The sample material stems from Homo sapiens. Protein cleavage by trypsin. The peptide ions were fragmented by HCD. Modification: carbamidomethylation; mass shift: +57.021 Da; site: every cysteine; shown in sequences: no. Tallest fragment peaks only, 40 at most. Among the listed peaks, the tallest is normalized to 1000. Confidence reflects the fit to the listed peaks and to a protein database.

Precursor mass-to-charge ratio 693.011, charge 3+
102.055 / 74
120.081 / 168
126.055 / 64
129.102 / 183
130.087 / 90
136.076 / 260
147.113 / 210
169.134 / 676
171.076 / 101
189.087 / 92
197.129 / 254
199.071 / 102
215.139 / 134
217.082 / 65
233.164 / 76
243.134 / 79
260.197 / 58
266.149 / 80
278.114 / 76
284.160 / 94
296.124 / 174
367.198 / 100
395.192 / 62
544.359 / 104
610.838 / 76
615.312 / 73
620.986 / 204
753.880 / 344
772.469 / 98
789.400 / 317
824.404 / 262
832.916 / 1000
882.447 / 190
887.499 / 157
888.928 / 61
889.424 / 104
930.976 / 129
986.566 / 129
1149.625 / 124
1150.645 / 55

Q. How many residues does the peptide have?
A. 19 amino acid residues.

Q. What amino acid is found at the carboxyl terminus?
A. Residue: lysine (K).

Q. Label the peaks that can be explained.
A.
147.113  y1 +K
260.197  y2 +L
544.359  y4 +RQ
772.469  y6 +LD
887.499  y7 +D
986.566  y8 +V
1149.625  y9 +Y
610.838  y10^2+ +A
753.880  y13^2+ +GND
789.400  y14^2+ +A
832.916  y15^2+ +S
882.447  y16^2+ +V
930.976  y17^2+ +P
620.986  y17^3+
217.082  b2 +ES
129.102  y1-18
130.087  y1-17
824.404  y15-17^2+
199.071  b2-18
296.124  b3-18
395.192  b4-18
102.055  a1
189.087  a2
169.134  PV-28 internal
197.129  PV internal
266.149  SPV-18 internal
284.160  SPV internal
136.076  immonium Y

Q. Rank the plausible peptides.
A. ESPVSAGNDAYVDLDRQLK
Posterior probability: 99%
Runners-up: none